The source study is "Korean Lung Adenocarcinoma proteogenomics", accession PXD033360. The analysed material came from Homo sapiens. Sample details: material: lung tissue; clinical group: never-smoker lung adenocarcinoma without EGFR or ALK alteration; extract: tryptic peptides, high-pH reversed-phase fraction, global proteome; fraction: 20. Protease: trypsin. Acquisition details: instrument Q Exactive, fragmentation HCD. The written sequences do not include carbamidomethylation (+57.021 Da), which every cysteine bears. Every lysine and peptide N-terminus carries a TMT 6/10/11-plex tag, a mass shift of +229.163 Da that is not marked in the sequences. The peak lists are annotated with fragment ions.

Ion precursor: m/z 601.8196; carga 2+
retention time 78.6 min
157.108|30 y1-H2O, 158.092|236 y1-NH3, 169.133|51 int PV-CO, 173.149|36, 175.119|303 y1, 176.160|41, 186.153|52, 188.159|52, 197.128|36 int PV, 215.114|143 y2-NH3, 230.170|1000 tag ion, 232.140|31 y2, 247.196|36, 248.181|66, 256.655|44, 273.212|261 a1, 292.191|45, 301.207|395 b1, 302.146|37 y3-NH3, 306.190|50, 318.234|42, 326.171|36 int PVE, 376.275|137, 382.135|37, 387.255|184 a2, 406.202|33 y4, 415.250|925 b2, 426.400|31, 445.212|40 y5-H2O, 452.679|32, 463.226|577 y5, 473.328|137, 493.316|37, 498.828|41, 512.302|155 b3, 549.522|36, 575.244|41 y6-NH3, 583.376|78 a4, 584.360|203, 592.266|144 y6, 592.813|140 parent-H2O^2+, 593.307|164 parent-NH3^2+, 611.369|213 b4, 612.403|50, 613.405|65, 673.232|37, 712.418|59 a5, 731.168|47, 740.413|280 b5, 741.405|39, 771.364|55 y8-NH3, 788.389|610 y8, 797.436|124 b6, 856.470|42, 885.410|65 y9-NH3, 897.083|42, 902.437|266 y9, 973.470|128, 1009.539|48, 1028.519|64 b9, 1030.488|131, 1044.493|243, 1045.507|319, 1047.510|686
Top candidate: ANPVEGSSGR
ID confidence: 0.99
Mods: only the fixed ones | Formula: C46[13C]4H84N15[15N]O18 | Backbone bonds with an ion: 8 of 9 | Source protein: Poly(rC)-binding protein 1 (PCBP1, Q15365) | Residues: 316-325 | Taxon: Homo sapiens | Neutral mass: 1201.625 Da | Residues whose order the peaks leave open: none